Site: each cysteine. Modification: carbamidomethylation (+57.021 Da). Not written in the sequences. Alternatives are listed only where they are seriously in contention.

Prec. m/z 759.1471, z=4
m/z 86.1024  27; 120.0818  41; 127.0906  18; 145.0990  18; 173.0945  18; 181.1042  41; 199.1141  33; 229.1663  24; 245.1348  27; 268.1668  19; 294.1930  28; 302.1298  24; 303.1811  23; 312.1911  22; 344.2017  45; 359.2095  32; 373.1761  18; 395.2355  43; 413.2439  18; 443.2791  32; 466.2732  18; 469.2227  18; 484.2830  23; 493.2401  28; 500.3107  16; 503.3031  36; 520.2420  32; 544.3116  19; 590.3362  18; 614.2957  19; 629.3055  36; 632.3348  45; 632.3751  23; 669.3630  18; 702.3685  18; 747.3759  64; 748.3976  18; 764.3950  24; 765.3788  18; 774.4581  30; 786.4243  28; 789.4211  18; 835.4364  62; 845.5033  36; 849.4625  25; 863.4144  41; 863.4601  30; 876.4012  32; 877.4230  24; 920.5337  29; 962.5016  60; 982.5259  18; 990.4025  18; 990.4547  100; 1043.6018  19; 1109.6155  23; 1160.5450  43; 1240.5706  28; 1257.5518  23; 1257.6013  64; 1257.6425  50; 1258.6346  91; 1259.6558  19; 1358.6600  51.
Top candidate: TAEFAPFVVFIAAPTITPGLNEDESLQR
Conf.: very high, 99%
Runners-up: none
Modifications: none
Formula: C139H213N33O43
Intensity explained: 47%
Bond coverage: 15 of 27
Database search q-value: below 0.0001
Protein match: Peripheral plasma membrane protein CASK (CASK, O14936)
Position in protein: 847-874
Neutral mass: 3032.559 Da
Order taken from the database: T1-A2, F4-A5, P6-V8, F10-A13, P14-I16, G19-L20, S25-L26, Q27-R28
Fragment annotation:
120.08  immonium F
145.10  a2
173.09  b2
268.17  internal-PGL
302.13  b3
303.18  y2
312.19  internal-PTI
413.24  internal-PTIT
503.30  y4
520.24  b5
590.34  internal-PFVVF
629.31  y11++
632.33  y5
747.38  y6
835.44  y15++
863.41  b8
876.40  y7
962.50  b9
990.45  y8
1160.55  y10
1240.57  y11-NH3
1257.60  y11
1257.64  y23++
1358.66  y12

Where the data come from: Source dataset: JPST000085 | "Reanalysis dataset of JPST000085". Source species: Homo sapiens. Sample details: strain: 585A1 induced pluripotent stem cell line; material: cells. enzyme=trypsin. For these measurements the instrument was TripleTOF 5600.